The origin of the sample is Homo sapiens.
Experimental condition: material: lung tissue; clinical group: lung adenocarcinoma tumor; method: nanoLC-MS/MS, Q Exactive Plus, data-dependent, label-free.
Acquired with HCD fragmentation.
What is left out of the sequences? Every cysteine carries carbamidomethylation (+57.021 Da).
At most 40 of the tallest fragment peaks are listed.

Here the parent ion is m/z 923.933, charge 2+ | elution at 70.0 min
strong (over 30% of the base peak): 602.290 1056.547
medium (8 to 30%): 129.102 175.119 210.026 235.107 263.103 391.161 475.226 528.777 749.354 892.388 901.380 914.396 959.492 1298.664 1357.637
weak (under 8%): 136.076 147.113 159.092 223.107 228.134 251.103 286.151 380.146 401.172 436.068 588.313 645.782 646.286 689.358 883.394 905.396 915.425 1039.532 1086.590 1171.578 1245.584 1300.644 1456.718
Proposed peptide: DFQVGEDPPLFPSENR
Est. probability: 99%
Also possible: n/a
Mods: none | Chemical formula: C82H119N21O28 | Intensity explained: 63% | Organism: Homo sapiens | Observed mass: 1845.851 Da | Order taken from the database: D1-F2, G5-E6, P9-L10, P12-N15
Peak assignments:
y9 1056.55
y5 602.29
b3 391.16
y12 1357.64
a2 235.11
y1 175.12
y6 749.35
b2 263.10
y8 959.49
y9 2+ 528.78
y13 1456.72
y10 1171.58
y3-NH3 401.17
b11 1245.58
parent-NH3 2+ 915.43
internal-QV 228.13
y9-NH3 1039.53